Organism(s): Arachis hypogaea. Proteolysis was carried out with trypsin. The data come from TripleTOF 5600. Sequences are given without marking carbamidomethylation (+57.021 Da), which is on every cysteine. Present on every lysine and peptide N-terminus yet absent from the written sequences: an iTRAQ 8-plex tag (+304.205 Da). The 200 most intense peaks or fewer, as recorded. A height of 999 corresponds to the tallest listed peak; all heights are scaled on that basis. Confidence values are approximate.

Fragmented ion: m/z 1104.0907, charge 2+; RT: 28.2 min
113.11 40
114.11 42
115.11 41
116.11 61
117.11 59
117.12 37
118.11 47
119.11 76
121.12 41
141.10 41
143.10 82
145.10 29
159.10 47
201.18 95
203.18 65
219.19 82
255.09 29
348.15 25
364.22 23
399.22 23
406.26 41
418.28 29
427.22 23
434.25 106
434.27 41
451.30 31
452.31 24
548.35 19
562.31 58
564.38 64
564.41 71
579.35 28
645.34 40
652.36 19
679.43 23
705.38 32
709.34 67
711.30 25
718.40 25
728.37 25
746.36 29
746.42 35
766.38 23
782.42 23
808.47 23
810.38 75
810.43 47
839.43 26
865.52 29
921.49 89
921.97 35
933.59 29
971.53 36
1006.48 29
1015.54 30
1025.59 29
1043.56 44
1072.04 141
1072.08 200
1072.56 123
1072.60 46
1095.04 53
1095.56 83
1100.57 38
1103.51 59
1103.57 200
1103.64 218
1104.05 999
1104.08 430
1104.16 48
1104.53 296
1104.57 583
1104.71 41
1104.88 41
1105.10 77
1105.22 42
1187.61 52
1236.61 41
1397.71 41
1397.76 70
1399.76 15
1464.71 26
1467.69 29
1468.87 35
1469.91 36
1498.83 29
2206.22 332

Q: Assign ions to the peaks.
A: y(3) at 679.43 | y(4) at 808.47 | y(5) at 971.53 | y(6) at 1100.57 | y(7) at 1187.61 | y(9) at 1397.76 | b(1) at 434.25 | b(2) at 562.31 | b(3) at 709.34 | b(4) at 810.38 | b(8) at 1236.61 | b(3)-CH4SO at 645.34 | b(7)-CH4SO at 1043.56 | b(10)-CH4SO at 1464.71 | a(1) at 406.26 | p-H2O 2+ at 1095.04 | p-NH3 2+ at 1095.56 | int. TPLS at 399.22 | tag reporter at 113.11 | tag reporter at 114.11 | tag reporter at 115.11 | tag reporter at 116.11 | tag reporter at 117.11 | tag reporter at 117.12 | tag reporter at 118.11 | tag reporter at 119.11

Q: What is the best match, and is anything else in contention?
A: EQM(+15.99)TPLSEYEDKL (confident, 99%)

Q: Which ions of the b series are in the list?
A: b1, b2, b3, b4 and b8.

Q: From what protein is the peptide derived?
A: Tr-type G domain-containing protein (Ahy_B08g091358, A0A444Y212), residues 960 to 972 (shared; other genes: 5).